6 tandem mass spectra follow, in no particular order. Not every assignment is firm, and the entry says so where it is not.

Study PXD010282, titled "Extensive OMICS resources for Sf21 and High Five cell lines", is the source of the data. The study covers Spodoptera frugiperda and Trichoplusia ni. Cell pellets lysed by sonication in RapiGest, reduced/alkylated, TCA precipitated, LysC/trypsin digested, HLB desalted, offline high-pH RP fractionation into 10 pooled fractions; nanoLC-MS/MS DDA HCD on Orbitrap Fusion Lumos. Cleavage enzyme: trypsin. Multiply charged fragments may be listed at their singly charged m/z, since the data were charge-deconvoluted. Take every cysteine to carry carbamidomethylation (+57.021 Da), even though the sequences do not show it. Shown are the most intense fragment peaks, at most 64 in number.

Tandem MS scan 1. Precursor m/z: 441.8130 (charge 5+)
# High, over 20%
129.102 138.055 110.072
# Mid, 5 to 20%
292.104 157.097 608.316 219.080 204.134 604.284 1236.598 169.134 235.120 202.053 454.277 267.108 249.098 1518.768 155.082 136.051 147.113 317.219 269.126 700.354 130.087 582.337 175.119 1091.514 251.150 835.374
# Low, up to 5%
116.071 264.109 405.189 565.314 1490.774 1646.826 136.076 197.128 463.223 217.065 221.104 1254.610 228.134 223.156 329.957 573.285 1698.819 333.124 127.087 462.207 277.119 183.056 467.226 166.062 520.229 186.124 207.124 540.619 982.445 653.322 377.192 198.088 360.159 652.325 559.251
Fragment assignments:
147.113,y1 +K
204.134,y2 +G
317.219,y3 +I
454.277,y4 +H
582.337,y5 +Q
1254.610,y12
157.097,b2 +GV
228.134,b3 +A
130.087,y1-17
186.124,y2-18
565.314,y5-17
1698.819,y16-18
129.102,a2
169.134,int PV-28
197.128,int PV
207.124,int HP-28
219.080,int AM[+15.9949]
223.156,int HI-28
235.120,int HP
249.098,int EH-18
251.150,int HI
267.108,int EH
333.124,int AM[+15.9949]N
110.072,imm(H)
Possible peptides:
1) GVAM[+15.9949]NPVEHPH[+15.9949]GGGNHQHIGK	15%
2) GVAM[+15.9949]NPVEHPHGGGNH[+15.9949]QHIGK	15%
3) GVAM[+15.9949]NPVEHP[+15.9949]HGGGNHQHIGK	5%
The fragments leave the site open.

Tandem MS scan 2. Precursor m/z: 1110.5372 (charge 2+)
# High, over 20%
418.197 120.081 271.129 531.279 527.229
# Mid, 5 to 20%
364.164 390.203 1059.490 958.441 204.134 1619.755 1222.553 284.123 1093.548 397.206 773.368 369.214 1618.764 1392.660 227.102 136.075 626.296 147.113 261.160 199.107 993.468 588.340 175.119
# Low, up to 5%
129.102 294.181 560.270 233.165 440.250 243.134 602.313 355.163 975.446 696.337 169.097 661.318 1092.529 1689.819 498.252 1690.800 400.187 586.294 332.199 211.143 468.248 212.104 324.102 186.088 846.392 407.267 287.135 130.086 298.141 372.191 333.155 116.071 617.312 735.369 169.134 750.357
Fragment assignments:
147.113,y1 +K
204.134,y2 +G
364.164,y3 +C
527.229,y4 +Y
626.296,y5 +V
773.368,y6 +F
958.441,y8 +GQ
1059.490,y9 +T
1222.553,y10 +Y
1392.660,y12 +GL
1618.764,y14 +PE
271.129,b2 +[+27.9949]-EL
418.197,b3 +F
531.279,b4 +I
602.313,b5 +A
129.102,y1-18
130.086,y1-17
400.187,b3-18
243.134,a2
390.203,a3
169.097,int AP
186.088,int GQ
199.107,int PE-28
227.102,int PE
233.165,int LF-28
261.160,int LF
284.123,int PEG
287.135,int TGQ
298.141,int APE
324.102,int YC
332.199,int FIA
333.155,int GQF
355.163,int APEG
397.206,int PEGL
560.270,int PEGLY
661.318,int PEGLYT
120.081,imm(F)
136.075,imm(Y)
1619.755,y14 13C
Possible peptides:
1) [+27.9949]-ELFIAPEGLYTGQFVYCGK	90%

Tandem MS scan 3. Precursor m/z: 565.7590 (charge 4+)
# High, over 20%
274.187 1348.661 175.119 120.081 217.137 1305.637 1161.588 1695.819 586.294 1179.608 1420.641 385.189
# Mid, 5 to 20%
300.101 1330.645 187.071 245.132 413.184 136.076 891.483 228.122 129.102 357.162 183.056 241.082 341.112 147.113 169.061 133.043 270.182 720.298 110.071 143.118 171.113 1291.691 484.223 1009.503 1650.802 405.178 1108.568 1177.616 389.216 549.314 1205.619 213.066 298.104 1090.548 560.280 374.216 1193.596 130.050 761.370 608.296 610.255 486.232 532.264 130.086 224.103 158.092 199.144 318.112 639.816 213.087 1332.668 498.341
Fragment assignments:
175.119,y1 +R
374.216,y3 +QA
610.255,y5 +PD[+23.9581]
405.178,y7^2 +AQ
245.132,b2 +ML
532.264,b5 +VGM
158.092,y1-17
720.298,y6-18
217.137,a2
270.182,int LVG
120.081,imm(F)
133.043,imm(C(cam))
Possible peptides:
1) MLVGMVDCIFADVAQPDQAR, carrying an aluminium ion in place of three protons (+23.958 Da) at an undetermined site	40%

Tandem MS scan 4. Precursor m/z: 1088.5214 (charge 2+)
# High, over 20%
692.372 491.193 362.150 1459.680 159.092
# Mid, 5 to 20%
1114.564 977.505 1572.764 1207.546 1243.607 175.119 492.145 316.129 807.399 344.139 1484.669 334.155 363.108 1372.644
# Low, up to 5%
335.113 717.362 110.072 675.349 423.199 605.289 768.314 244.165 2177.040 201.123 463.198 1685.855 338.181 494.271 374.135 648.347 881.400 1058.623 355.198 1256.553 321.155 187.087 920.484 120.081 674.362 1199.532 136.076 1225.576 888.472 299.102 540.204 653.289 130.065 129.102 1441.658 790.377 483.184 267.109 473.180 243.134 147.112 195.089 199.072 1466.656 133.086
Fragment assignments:
175.119,y1 +R
338.181,y2 +Y
494.271,y4 +GV
692.372,y6 +PT
807.399,y7 +D
920.484,y8 +I
977.505,y9 +G
1114.564,y10 +H
1243.607,y11 +E
1372.644,y12 +E
1459.680,y13 +S
1572.764,y14 +I
1685.855,y15 +I
362.150,b2 +[+27.9949]-FW
491.193,b3 +E
717.362,b5 +II
1199.532,b9
1256.553,b10 +G
1484.669,b12 +ID
321.155,y2-17
674.362,y6-18
675.349,y6-17
790.377,y7-17
1441.658,y13-18
344.139,b2-18
473.180,b3-18
1466.656,b12-18
334.155,a2
463.198,a3
195.089,int HG
201.123,int IS
243.134,int EI
267.109,int EH
316.129,int WE
355.198,int PTGV
423.199,int HGID
483.184,int SEEH
110.072,imm(H)
120.081,imm(F)
136.076,imm(Y)
159.092,imm(W)
Possible peptides:
1) [+27.9949]-FWEIISEEHGIDPTGVYR	80%

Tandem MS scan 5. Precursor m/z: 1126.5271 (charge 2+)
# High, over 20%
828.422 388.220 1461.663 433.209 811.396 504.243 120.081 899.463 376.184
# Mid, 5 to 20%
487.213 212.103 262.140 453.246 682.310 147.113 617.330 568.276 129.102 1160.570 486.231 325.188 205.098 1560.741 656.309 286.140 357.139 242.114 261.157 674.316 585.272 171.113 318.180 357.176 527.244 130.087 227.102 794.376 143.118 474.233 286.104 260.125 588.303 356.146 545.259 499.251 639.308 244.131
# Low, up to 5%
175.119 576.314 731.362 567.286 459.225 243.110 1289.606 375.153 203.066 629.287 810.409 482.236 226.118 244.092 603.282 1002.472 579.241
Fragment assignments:
147.113,y1 +K
262.140,y2 +N[+0.9840]
376.184,y3 +N
504.243,y4 +Q
617.330,y5 +I
731.362,y6 +N
828.422,y7 +P
899.463,y8 +A
1160.570,y11 +GGF
1289.606,y12 +E
1461.663,y14 +GD
1560.741,y15 +V
205.098,b2 +FG
318.180,b3 +L
433.209,b4 +D
129.102,y1-18
130.087,y1-17
244.131,y2-18
486.231,y4-18
487.213,y4-17
811.396,y7-17
603.282,b6-18
674.316,b7-18
143.118,int GL-28
171.113,int GL
203.066,int DS
212.103,int PN
242.114,int STA-18
243.110,int QN
244.092,int EGG
260.125,int STA
286.140,int GLD
325.188,int PNI
375.153,int DSTA
453.246,int PNIQ
567.286,int PNIQN
120.081,imm(F)
Possible peptides:
1) FGLDSTAVGDEGGFAPNIQNN[+0.9840]K	50%
2) FGLDSTAVGDEGGFAPNIQN[+0.9840]NK	50%
The fragments leave the site open.

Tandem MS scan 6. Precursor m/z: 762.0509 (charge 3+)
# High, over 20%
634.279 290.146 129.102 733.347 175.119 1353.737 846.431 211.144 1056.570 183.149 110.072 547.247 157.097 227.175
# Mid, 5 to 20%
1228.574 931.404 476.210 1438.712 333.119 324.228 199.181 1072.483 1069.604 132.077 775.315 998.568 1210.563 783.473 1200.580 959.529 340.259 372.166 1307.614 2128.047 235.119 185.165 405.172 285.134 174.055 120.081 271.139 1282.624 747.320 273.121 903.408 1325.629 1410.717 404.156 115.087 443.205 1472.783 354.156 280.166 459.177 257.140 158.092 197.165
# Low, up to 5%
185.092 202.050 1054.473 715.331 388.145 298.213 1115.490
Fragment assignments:
175.119,y1 +R
290.146,y2 +D
405.172,y3 +D
476.210,y4 +A
547.247,y5 +A
634.279,y6 +S
733.347,y7 +V
846.431,y8 +I
1056.570,y10 +PL
1353.737,y13 +PSL
2128.047,y19
157.097,b2 +GV
271.139,b3 +N
931.404,b8
1115.490,b10 +PS
1228.574,b11 +L
1325.629,b12 +P
1438.712,b13 +L
158.092,y1-17
273.121,y2-17
388.145,y3-17
715.331,y7-18
1472.783,y14-18
1210.563,b11-18
1307.614,b12-18
129.102,a2
903.408,a8
1200.580,a11
1410.717,a13
183.149,int LP-28
185.092,int PS
199.181,int LI-28
211.144,int LP
227.175,int LI
235.119,int HP
257.140,int FH-28
285.134,int FH
324.228,int LPL
333.119,int NW[+31.9898]
354.156,int SFH-18
372.166,int SFH
404.156,int NW[+31.9898]A
443.205,int ASFH
110.072,imm(H)
120.081,imm(F)
Possible peptides:
1) GVNW[+31.9898]ASFHPSLPLIVSAADDR	85%